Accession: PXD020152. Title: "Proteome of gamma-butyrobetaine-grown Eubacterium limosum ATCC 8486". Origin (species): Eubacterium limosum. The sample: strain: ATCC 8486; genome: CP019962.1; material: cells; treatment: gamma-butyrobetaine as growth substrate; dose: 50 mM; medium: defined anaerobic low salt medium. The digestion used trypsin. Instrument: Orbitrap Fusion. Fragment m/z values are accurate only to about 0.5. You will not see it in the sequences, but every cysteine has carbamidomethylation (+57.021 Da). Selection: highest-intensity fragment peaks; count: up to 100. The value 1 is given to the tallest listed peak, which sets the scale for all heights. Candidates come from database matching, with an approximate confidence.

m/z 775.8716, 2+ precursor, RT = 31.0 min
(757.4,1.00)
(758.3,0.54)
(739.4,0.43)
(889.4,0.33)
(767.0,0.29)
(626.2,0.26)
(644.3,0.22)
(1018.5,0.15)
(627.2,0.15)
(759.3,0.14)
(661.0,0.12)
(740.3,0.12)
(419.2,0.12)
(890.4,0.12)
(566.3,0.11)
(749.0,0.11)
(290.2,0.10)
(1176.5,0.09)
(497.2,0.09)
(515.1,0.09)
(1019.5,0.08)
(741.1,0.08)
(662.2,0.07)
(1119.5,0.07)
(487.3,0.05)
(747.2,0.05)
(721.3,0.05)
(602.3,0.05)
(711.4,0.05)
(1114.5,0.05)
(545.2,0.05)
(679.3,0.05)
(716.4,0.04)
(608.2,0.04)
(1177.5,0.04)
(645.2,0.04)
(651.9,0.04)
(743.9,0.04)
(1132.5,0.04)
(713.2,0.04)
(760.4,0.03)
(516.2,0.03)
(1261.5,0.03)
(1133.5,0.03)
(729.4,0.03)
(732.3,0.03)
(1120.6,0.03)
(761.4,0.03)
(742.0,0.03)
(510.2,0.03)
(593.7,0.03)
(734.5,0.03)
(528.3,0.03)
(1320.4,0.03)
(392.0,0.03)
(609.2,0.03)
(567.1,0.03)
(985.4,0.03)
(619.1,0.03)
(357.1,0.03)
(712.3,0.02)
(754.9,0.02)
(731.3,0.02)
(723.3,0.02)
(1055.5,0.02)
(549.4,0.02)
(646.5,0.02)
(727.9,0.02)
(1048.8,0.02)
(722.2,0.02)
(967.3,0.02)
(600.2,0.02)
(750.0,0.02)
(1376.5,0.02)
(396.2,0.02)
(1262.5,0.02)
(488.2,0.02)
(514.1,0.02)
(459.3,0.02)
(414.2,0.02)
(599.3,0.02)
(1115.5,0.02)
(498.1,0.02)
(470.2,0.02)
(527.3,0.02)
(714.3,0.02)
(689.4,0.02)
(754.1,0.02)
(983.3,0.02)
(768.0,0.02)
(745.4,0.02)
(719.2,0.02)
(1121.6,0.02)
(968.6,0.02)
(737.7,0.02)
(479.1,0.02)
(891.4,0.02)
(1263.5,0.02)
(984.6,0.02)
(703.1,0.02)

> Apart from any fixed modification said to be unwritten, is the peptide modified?
Nope.

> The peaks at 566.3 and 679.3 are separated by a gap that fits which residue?
The match is leucine or isoleucine (L/I): gap 113.0, residue mass 113.1.

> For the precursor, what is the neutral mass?
(m/z − 1.00728) × 2 = 1549.729 Da.

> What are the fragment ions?
757.4  b8-H2O
758.3  b8-H2O M+1
889.4  y7
767.0  prec-H2O^2
644.3  b7-H2O
1018.5  y8
661.0  y12^2
419.2  y3
890.4  y7 M+1
566.3  y4
290.2  y2
1176.5  y10
515.1  b6-H2O
1019.5  y8 M+1
1119.5  y9
1114.5  b11-H2O
679.3  y5
1177.5  y10 M+1
645.2  b7-H2O M+1
1132.5  b11
516.2  b6-H2O M+1
1261.5  b12
1133.5  b11 M+1
1120.6  y9 M+1
567.1  y4 M+1
985.4  b10
357.1  b4-H2O
967.3  b10-H2O
1376.5  b13
1262.5  b12 M+1
414.2  b5-H2O

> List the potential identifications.
ETGSGTEIPLFEDR
Conf.: very strong, 99%

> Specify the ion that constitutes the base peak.
The signal at m/z 757.4 corresponds to b8-H2O, namely the first 8 residues (ETGSGTEI), charge 1+ after loss of water.